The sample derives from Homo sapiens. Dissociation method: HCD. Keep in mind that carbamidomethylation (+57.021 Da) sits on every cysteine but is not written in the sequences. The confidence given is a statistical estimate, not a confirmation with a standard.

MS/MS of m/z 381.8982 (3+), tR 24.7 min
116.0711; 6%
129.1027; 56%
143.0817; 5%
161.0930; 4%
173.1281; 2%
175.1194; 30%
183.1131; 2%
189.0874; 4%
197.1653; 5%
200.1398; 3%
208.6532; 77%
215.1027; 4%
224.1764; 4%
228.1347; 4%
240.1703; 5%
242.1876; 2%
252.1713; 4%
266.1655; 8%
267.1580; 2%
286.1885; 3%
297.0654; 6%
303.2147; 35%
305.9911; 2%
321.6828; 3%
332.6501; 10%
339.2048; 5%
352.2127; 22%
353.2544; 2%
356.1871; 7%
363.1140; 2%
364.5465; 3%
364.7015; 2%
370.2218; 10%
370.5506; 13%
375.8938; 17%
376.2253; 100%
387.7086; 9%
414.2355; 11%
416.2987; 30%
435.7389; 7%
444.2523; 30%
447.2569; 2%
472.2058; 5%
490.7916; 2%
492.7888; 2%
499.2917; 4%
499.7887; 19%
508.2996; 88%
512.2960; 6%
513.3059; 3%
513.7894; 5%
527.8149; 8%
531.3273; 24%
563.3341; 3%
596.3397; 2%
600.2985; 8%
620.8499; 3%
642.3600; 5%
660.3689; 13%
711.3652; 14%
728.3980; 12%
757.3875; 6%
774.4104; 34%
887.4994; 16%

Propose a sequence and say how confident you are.
KKLNEDLKR (confidence 0.99)

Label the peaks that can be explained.
* 129.1027 = b2++
* 175.1194 = y1
* 200.1398 = y3-NH3++
* 208.6532 = y3++
* 228.1347 = internal LN
* 240.1703 = b2-NH3
* 242.1876 = internal KL
* 266.1655 = y4++
* 286.1885 = y2-NH3
* 303.2147 = y2
* 321.6828 = y5-H2O++
* 339.2048 = y8+++
* 353.2544 = b3-NH3
* 356.1871 = b6-NH3++
* 364.7015 = b6++
* 375.8938 = precursor-H2O+++
* 376.2253 = precursor-NH3+++
* 387.7086 = y6++
* 416.2987 = y3
* 435.7389 = y7-NH3++
* 444.2523 = y7++
* 472.2058 = internal LNED
* 499.2917 = y8-H2O++
* 499.7887 = y8-NH3++
* 508.2996 = y8++
* 531.3273 = y4
* 596.3397 = b5-NH3
* 642.3600 = y5-H2O
* 660.3689 = y5
* 711.3652 = b6-NH3
* 728.3980 = b6
* 757.3875 = y6-NH3
* 774.4104 = y6
* 887.4994 = y7